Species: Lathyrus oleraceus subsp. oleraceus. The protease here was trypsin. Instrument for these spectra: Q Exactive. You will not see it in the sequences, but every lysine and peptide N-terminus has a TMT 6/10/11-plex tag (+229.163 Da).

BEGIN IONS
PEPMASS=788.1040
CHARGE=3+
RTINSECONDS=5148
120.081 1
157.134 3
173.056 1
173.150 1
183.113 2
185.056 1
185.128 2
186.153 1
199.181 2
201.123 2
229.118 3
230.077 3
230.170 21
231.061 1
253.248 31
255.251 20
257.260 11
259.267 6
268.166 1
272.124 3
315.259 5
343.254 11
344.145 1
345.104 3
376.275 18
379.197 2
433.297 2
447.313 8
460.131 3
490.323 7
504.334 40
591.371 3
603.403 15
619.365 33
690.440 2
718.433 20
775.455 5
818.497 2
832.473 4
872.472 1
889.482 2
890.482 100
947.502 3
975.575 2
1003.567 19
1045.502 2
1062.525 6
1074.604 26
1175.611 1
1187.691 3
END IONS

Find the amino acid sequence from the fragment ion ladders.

The 3+ precursor at m/z 788.1040 corresponds to a neutral mass of 2361.290 Da.

Beginning at water plus a proton (19.018), read the y ions from the C-terminus:
y1 376.275: +357.257 = K(+229.16)
y2 447.313: +71.038 = A
y3 504.334: +57.021 = G
y4 603.403: +99.069 = V
y6 832.473: +229.070 = a mass that would fit D + N
y7 947.502: +115.029 = D
y8 1062.525: +115.023 = D
y9 1175.611: +113.086 = L/I
The whole peptide (MH+) lies 1186.69 above the last y ion, matching an open gap

b fragments, read from the N-terminus, starting with one proton (1.007):
b1 343.254: +342.247 = L/I with the terminal +229.16
b2 490.323: +147.069 = F
b3 619.365: +129.042 = E
b4 718.433: +99.068 = V
b5 775.455: +57.022 = G
b6 890.482: +115.027 = D
b7 1003.567: +113.085 = L/I
b8 1074.604: +71.037 = A
b9 1187.691: +113.087 = L/I

Putting the steps together: LFEVGDLALLDD<gap 229.070>VGAK. This is not a full sequence. Each L may be isoleucine.

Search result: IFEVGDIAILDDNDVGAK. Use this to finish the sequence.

Gap 229.070 -> ND (229.070)
Whole peptide: calculated 2361.283 Da, measured 2361.290.

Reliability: firm, 99%
Annotation:
ion	m/z
imm. F	120.081
int. IA-CO	157.134
int. GD	173.056
int. IA	185.128
int. EV-CO	201.123
int. EV	229.118
int. DN	230.077
intact tag	230.170
int. DD	231.061
int. VGD	272.124
a_1	315.259
b_1	343.254
int. LDD	344.145
int. DDN	345.104
y_1	376.275
y_2	447.313
int. DDND	460.131
b_2	490.323
y_3	504.334
a_3	591.371
y_4	603.403
b_3	619.365
a_4	690.440
b_4	718.433
b_5	775.455
y_6	832.473
y_15^2+	872.472
b_6	890.482
y_7	947.502
a_7	975.575
b_7	1003.567
y_8-NH3	1045.502
y_8	1062.525
b_8	1074.604
y_9	1175.611
b_9	1187.691